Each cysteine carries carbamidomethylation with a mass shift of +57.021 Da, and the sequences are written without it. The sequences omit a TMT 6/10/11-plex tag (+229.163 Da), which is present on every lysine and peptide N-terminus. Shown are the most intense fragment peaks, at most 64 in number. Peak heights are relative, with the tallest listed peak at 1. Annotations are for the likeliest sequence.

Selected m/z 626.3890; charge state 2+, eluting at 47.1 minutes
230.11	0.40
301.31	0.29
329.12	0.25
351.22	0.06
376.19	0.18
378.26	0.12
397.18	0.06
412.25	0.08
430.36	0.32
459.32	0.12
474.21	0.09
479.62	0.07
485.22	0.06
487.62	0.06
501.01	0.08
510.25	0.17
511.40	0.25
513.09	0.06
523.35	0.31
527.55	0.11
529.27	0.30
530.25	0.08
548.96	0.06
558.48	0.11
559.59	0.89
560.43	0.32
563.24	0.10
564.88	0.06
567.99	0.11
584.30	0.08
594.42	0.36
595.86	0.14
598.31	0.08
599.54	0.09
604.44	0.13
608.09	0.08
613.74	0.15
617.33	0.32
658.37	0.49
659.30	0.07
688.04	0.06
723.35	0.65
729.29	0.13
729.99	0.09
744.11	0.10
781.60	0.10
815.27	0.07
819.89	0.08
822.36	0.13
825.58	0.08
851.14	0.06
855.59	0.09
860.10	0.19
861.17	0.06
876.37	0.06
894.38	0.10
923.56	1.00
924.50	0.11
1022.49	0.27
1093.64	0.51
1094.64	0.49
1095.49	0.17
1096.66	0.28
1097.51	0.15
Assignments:
376.19	y1
523.35	y2
594.42	y3
723.35	y4
822.36	y5
923.56	y6
329.12	b1
430.36	b2
529.27	b3
658.37	b4
729.29	b5
876.37	b6
412.25	b2-H2O
511.40	b3-H2O
301.31	a1
617.33	p-H2O(2+)
530.25	b3 13C
659.30	b4 13C
924.50	y6 13C
First choice: VTVEAFK (99%)
Mods: only the fixed ones | Elemental formula: C53[13C]8H100N10[15N]2O15 | Calculated monoisotopic mass: 1250.7640 Da | Precursor error: -0.5 ppm | Share of listed intensity explained: 44% | Protein: Proteasome assembly chaperone 1 (Psmg1, Q9JK23) | Protein's organism: Mus musculus | Stretches of unproven order: none

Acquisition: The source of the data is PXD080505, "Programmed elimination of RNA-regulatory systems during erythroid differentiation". Species in the dataset: Homo sapiens and Mus musculus. Conditions of this sample: material: sorted blood reticulocytes; method: TMT multiplexed, SPS-MS3 with FAIMS; fraction: BPRP fraction 12. Digestion: trypsin. MS/MS fragmentation: CID. Fragments were measured at unit resolution, so match them within 0.5 m/z.